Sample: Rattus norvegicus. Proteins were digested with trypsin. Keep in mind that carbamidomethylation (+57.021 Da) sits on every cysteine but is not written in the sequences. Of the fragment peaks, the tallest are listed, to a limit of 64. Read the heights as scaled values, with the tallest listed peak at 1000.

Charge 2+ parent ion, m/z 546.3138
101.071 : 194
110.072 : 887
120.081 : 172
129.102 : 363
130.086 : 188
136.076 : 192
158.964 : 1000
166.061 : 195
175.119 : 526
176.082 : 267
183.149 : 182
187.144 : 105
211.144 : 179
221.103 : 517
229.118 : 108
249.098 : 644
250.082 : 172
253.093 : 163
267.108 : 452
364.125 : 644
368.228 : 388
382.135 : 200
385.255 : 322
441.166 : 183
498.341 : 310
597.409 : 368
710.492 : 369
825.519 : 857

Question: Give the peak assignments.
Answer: y(1) +R 175.119 | y(3) +PI 385.255 | y(4) +L 498.341 | y(5) +V 597.409 | y(6) +L 710.492 | y(7) +D 825.519 | b(2) +EH 267.108 | b(3) +D 382.135 | y(3)-NH3 368.228 | b(2)-H2O 249.098 | b(3)-H2O 364.125 | int(LP-CO) 183.149 | int(LP) 211.144 | int(DL) 229.118 | int(HD) 253.093 | imm(H) 110.072

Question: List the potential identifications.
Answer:
1. EHDLVLPIR | 99%